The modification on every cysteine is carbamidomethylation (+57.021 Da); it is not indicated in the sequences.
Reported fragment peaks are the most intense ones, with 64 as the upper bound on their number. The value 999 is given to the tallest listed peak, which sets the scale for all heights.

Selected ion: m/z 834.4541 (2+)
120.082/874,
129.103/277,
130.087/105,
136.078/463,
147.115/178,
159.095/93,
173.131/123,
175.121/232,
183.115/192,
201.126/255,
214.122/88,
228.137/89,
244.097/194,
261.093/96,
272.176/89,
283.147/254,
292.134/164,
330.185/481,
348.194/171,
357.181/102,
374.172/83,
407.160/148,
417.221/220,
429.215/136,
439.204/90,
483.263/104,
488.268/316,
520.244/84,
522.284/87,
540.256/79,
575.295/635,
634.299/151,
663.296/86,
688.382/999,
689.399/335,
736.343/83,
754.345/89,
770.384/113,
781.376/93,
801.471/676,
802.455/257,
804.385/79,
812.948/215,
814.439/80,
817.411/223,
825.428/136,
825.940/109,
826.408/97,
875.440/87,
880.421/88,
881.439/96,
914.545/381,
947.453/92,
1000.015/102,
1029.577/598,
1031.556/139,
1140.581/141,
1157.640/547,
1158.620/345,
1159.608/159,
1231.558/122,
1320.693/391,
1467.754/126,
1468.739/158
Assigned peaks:
175.121,y(1)
417.221,y(4)
488.268,y(5)
575.295,y(6)
688.382,y(7)
801.471,y(8)
914.545,y(9)
1029.577,y(10)
1157.640,y(11)
1320.693,y(12)
1467.754,y(13)
201.126,b(2)
348.194,b(3)
754.345,b(6)
1140.581,y(11)-17
183.115,b(2)-18
330.185,b(3)-18
736.343,b(6)-18
173.131,a(2)
825.428,precursor-18(2+)
825.940,precursor-17(2+)
244.097,int(QD)
292.134,int(YQ)
357.181,int(QDL)
407.160,int(YQD)
439.204,int(FYQ)
520.244,int(YQDL)
120.082,immonium F
136.078,immonium Y
Suggested sequence: VTFYQDLILSAGQGR, probability 99%
Modified residues: none; Share of listed intensity explained: 65%; Backbone bonds with an ion: 11 of 14; Source protein: THO complex subunit 6 (THOC6, Q86W42); Species: Homo sapiens; Order not fixed by the main ion series: V1-T2, G12-G14

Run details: The sample originates from Homo sapiens. The sample: strain: HK-2; material: cells. enzyme=trypsin. Peptides were fragmented with HCD and the spectra were recorded on Q Exactive.